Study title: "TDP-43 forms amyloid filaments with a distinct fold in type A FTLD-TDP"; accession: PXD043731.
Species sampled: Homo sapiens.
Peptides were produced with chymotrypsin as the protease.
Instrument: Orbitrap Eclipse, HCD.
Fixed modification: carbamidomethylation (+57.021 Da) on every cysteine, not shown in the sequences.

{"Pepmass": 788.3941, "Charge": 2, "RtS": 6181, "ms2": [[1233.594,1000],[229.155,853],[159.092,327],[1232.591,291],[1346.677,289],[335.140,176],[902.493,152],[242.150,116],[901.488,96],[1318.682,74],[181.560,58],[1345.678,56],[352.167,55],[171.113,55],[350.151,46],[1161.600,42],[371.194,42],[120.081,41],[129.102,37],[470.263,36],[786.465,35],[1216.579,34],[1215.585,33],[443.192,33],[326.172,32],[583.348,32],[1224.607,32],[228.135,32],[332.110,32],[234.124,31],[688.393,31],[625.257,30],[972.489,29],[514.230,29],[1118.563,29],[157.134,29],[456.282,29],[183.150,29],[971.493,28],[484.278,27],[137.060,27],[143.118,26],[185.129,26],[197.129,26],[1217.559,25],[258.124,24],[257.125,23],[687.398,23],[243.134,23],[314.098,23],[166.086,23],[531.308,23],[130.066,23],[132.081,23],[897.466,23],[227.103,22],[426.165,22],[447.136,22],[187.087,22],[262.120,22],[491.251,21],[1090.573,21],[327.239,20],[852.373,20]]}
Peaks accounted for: 120.081 [imm(F)] | 143.118 [a2] | 159.092 [imm(W)] | 166.086 [y1] | 171.113 [b2] | 242.150 [b3] | 352.167 [y2] | 456.282 [a5] | 484.278 [b5] | 583.348 [b6] | 897.466 [b9]
Top candidate: GLAIEVQGEQQAWF - confident, 98%
Modified residues: none
Calculated mass: 1574.7729 Da
Precursor error: +0.5 ppm
Share of listed intensity explained: 15%
Bonds covered: 7 of 13
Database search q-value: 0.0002
Source protein: Calcium/calmodulin-dependent protein kinase type II subunit gamma (CAMK2G, Q13555)
Residues: 159-172
Protein's organism: Homo sapiens
Observed mass: 1574.774 Da
Order not fixed by the main ion series: G1-L2, I4-E5, Q7-E9, Q10-A12
Likely co-fragmented peptide: NFIRGVVDSEDLPL [z=2] - 229.155 [y2] | 262.120 [b2] | 531.308 [b4] | 687.398 [b6] | 786.465 [b7] | 901.488 [b8] | 1232.591 [b11] | 1345.678 [b12]